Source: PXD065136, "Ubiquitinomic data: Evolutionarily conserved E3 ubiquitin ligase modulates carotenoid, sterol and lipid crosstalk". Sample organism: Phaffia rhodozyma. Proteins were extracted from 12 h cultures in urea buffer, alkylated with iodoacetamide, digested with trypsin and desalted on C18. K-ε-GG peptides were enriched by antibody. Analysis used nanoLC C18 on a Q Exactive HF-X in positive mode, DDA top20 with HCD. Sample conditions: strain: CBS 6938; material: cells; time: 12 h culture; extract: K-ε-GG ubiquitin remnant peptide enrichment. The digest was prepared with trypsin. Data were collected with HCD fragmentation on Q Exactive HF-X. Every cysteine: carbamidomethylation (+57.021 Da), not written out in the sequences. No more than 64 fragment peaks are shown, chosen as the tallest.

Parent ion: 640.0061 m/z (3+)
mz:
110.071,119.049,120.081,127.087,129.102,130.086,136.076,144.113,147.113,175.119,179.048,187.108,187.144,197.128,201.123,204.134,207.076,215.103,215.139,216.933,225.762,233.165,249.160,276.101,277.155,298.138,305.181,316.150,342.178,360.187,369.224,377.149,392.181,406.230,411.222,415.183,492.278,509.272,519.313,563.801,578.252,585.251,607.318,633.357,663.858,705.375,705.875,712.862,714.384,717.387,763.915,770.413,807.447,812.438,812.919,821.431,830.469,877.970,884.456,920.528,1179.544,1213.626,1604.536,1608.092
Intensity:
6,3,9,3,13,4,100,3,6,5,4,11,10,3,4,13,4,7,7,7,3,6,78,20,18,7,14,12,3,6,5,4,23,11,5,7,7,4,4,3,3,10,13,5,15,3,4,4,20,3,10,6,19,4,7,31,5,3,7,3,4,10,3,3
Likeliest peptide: YLDVTLSK(+114.04)NHNLTTGK 99%
Calculated mass: 1916.9956 Da
Precursor error: +0.5 ppm
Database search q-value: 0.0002
Source protein: CTP synthase (A0A0F7SNE7)
Neutral mass: 1916.996 Da
Peaks accounted for:
147.113,y1
204.134,y2
305.181,y3
406.230,y4
519.313,y5
633.357,y6
770.413,y7
884.456,y8
563.801,y9^2
1213.626,y10
607.318,y10^2
663.858,y11^2
714.384,y12^2
763.915,y13^2
821.431,y14^2
877.970,y15^2
277.155,b2
392.181,b3
705.375,b6
129.102,y1-18
130.086,y1-17
187.108,y2-17
705.875,y12-17^2
812.919,y14-17^2
249.160,a2
187.144,int TL-28
197.128,int TL-18
201.123,int VT
215.103,int DV
215.139,int TL
298.138,int DVT-18
316.150,int DVT
110.071,immonium H
136.076,immonium Y